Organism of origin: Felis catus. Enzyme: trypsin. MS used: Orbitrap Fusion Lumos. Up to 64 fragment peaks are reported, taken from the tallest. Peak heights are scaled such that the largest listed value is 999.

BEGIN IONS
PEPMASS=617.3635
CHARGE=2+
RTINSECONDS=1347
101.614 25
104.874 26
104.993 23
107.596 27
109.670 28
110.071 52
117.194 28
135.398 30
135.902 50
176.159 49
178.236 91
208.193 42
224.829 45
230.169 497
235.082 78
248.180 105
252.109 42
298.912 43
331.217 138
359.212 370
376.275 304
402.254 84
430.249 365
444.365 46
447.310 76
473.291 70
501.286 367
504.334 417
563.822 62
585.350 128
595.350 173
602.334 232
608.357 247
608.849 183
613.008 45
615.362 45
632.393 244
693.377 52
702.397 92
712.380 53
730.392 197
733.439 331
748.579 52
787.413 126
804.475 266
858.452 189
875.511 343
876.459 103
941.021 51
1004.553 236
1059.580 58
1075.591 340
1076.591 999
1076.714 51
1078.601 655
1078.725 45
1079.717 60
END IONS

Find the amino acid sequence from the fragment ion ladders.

With a charge of 2+, the precursor at m/z 617.3635 amounts to 1232.712 Da as a neutral molecule.

With water plus a proton (19.018) as the starting point, the y ladder from the C-terminus reads:
y1 376.275: +357.257 = K(+229.16)
y2 447.310: +71.035 = A
y3 504.334: +57.024 = G
y4 632.393: +128.059 = Q
y5 733.439: +101.046 = T
y6 804.475: +71.036 = A
y7 875.511: +71.036 = A
From the last y ion to the intact peptide (MH+): 358.21 = E with the terminal +229.16

b series from the N-terminal end, starting value H+ (1.007):
b1 359.212: +358.205 = E with the terminal +229.16
b2 430.249: +71.037 = A
b3 501.286: +71.037 = A
b4 602.334: +101.048 = T
b5 730.392: +128.058 = Q
b6 787.413: +57.021 = G
b7 858.452: +71.039 = A
Taking water and the last b ion from MH+ leaves 357.26 = K(+229.16)

Sequence matched: [TMT6plex]-EAATQGAK[TMT6plex] (theoretical mass 1232.713 Da).

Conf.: 0.99
Fragment matches:
whole tag: 230.169
a1: 331.217
b1: 359.212
y1: 376.275
a2: 402.254
b2: 430.249
y2: 447.310
a3: 473.291
b3: 501.286
y3: 504.334
b4: 602.334
prec-H2O++: 608.357
prec-NH3++: 608.849
y4-NH3: 615.362
y4: 632.393
a5: 702.397
b5-H2O: 712.380
b5: 730.392
y5: 733.439
b6: 787.413
y6: 804.475
b7: 858.452
y7: 875.511